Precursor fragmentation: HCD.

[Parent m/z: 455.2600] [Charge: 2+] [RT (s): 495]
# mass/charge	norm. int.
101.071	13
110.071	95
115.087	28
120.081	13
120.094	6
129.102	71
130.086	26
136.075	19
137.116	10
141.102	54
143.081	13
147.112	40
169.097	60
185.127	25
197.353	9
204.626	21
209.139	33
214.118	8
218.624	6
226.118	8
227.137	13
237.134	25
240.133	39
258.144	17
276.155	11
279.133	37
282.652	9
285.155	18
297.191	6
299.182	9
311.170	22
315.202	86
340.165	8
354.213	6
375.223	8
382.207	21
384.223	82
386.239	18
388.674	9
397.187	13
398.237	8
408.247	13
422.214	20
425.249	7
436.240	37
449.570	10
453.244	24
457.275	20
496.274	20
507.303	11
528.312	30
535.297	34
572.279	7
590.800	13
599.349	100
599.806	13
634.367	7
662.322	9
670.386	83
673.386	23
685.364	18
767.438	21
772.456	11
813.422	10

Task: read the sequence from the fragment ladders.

Precursor m/z 455.2600 at 2+ works out to 908.505 Da neutral mass.

y series read C-terminus first; origin at water plus a proton (19.018):
y1 147.112: +128.094 = K
y3 315.202: +168.090 = possibly A + P (order not shown)
y4 386.239: +71.037 = A
y5 457.275: +71.036 = A
y6 528.312: +71.037 = A
y7 599.349: +71.037 = A
y8 670.386: +71.037 = A
y9 767.438: +97.052 = P
How far from the last y ion to MH+? 142.07 = a mass that would fit A + A

b series, N-terminal residue first, counted from a proton (1.007):
b2 143.081: +142.074 = a mass that would fit A + A
b3 240.133: +97.052 = P
b4 311.170: +71.037 = A
b5 382.207: +71.037 = A
b6 453.244: +71.037 = A

What the steps support is [142.074]PAAAAA[168.090]K; they leave the rest open.

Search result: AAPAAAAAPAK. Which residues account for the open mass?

AA weighs 142.074, for the gap of 142.074.
PA weighs 168.090, for the gap of 168.090.
Calculated mass 908.508 Da; observed 908.505 Da.

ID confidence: 99%
Ion assignments: 115.087 is a2, 129.102 is y1-H2O, 130.086 is y1-NH3, 141.102 is int(AP-CO), 143.081 is b2, 147.112 is y1, 169.097 is int(AP), 214.118 is int(AAA), 240.133 is b3, 285.155 is int(AAAA), 297.191 is y3-H2O, 311.170 is b4, 315.202 is y3, 354.213 is a5, 382.207 is b5, 384.223 is y9(2+), 386.239 is y4, 425.249 is a6, 453.244 is b6, 457.275 is y5, 528.312 is y6, 599.349 is y7, 670.386 is y8, 767.438 is y9